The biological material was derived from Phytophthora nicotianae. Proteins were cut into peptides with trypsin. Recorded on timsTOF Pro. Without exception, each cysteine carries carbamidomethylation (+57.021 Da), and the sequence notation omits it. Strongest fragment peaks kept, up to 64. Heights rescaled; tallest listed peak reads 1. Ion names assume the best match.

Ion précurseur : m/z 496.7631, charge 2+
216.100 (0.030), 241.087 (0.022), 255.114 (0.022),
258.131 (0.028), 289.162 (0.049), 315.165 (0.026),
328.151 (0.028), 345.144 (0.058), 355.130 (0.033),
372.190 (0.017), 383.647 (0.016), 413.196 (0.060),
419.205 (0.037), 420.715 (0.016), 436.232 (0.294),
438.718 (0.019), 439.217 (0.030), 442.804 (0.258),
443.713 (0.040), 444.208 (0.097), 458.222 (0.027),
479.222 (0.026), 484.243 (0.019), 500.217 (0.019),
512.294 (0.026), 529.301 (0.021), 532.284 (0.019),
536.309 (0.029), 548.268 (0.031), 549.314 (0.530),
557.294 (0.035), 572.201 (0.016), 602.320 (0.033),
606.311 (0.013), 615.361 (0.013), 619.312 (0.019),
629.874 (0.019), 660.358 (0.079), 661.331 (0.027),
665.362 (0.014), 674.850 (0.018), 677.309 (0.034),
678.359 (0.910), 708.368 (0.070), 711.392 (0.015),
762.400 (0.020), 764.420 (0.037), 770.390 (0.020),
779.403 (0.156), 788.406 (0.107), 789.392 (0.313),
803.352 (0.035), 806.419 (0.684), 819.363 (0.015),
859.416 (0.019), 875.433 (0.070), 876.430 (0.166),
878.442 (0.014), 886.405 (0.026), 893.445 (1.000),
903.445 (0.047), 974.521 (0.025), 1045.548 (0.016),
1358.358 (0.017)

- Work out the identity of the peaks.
  * 289.162 = y2+
* 436.232 = y3+
* 549.314 = y4+
* 678.359 = y5+
* 806.419 = y6+
* 893.445 = y7+
* 315.165 = b3+
* 444.208 = b4+
* 557.294 = b5+
* 419.205 = y3-NH3+
* 532.284 = y4-NH3+
* 660.358 = y5-H2O+
* 661.331 = y5-NH3+
* 788.406 = y6-H2O+
* 789.392 = y6-NH3+
* 875.433 = y7-H2O+
* 876.430 = y7-NH3+
* 438.718 = y7-NH3++
* 529.301 = a5+
* 216.100 = SQ internal
* 458.222 = SQEI internal

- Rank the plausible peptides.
    VSQEIFNR, confident

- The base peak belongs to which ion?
  The identity of the m/z 893.445 peak is y7+: the last 7 residues (SQEIFNR), charge 1+.